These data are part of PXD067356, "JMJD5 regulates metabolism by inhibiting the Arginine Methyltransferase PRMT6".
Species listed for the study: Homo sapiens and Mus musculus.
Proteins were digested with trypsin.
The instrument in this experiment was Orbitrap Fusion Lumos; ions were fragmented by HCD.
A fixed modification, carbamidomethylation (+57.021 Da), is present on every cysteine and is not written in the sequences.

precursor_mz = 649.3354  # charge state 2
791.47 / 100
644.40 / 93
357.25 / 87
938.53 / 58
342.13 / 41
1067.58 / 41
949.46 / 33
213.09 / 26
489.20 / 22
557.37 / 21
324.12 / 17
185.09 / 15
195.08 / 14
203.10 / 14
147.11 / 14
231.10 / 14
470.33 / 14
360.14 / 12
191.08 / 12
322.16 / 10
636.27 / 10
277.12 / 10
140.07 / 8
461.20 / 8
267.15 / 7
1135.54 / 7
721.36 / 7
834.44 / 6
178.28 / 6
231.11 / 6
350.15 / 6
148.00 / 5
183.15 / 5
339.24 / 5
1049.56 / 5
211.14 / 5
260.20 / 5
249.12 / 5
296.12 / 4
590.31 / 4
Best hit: ETEFFSSLPLK [99%]
Cleavages seen: 9 of 10; Protein's organism: Homo sapiens; Precursor neutral mass: 1296.656 Da
Fragment ions: y1 at 147.11, y2 at 260.20, y3 at 357.25, y4 at 470.33, y5 at 557.37, y6 at 644.40, y7 at 791.47, y8 at 938.53, y9 at 1067.58, b2 at 231.10, b3 at 360.14, y3-H2O at 339.24, y9-H2O at 1049.56, b2-H2O at 213.09, b3-H2O at 342.13, b4-H2O at 489.20, b5-H2O at 636.27, a2 at 203.10, LP-CO internal at 183.15, LP internal at 211.14, EF-CO internal at 249.12, EF internal at 277.12